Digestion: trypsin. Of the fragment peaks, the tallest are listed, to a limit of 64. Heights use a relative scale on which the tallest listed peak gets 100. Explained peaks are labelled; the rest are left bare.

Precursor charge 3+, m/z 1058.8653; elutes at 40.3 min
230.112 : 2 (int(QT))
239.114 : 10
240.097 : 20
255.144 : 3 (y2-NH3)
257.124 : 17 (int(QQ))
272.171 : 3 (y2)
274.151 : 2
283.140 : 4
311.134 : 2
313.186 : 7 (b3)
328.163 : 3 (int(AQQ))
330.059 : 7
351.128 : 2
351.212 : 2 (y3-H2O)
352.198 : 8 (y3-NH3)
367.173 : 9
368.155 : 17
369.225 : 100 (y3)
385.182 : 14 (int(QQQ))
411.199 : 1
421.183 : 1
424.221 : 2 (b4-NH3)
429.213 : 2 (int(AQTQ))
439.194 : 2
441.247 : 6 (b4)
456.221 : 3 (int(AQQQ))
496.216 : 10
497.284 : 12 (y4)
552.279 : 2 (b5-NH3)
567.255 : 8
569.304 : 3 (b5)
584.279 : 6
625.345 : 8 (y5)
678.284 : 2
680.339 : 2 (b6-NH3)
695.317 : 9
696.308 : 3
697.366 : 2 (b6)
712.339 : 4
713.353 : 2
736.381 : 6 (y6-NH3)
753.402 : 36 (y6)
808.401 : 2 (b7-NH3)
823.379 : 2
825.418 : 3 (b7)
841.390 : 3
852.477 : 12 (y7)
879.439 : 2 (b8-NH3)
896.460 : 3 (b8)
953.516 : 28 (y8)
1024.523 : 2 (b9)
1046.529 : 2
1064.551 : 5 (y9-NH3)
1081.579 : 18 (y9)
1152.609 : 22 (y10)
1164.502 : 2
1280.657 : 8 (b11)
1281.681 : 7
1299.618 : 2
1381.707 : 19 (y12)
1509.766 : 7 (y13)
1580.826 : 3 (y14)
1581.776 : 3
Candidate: LAQQQQQAQQQQWAQTQAQTVQQQPPR, confident, 99%
Modifications: none | Molecular formula: C133H212N46O45 | Theoretical neutral mass: 3173.5715 Da | Precursor error: +0.8 ppm | Share of listed intensity explained: 72% | Bond coverage: 20 of 26 | Neutral mass: 3173.574 Da | Residues the ladder does not order: L1-Q3, Q12-W13, T16-Q17, P26-R27